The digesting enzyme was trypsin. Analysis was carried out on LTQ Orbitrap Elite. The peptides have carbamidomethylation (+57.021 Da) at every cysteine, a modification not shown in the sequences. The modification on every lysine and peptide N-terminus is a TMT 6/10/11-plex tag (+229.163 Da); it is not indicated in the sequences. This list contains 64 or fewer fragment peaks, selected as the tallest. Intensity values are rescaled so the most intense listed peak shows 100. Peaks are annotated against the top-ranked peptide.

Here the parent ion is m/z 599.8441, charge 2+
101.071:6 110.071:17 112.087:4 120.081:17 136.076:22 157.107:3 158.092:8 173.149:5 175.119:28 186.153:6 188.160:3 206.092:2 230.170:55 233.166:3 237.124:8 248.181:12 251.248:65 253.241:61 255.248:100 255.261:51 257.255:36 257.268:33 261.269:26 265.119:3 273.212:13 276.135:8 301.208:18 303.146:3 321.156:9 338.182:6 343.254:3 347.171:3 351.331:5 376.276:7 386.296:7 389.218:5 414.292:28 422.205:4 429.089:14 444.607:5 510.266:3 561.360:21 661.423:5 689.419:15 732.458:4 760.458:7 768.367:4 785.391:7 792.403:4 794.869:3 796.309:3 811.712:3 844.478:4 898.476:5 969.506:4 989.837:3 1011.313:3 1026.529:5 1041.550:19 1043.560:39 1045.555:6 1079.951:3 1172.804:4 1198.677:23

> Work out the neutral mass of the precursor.
Applying (m/z − 1.00728) × 2 yields 1197.674 Da.

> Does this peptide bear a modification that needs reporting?
None to report.

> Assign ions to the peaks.
175.12,y(1) +R
338.18,y(2) +Y
510.27,y(4) +AT
785.39,y(6) +FQ
898.48,y(7) +I
301.21,b(1) +A
414.29,b(2) +I
561.36,b(3) +F
689.42,b(4) +Q
760.46,b(5) +A
157.11,y(1)-H2O
158.09,y(1)-NH3
321.16,y(2)-NH3
422.21,y(3)-NH3
768.37,y(6)-NH3
844.48,b(6)-NH3
273.21,a(1)
386.30,a(2)
661.42,a(4)
732.46,a(5)
1198.68,parent
347.17,FQA internal
389.22,IFQ internal
101.07,immonium Q
112.09,immonium R-NH3
120.08,immonium F
136.08,immonium Y
230.17,intact tag

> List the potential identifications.
AIFQATYR, probability 99%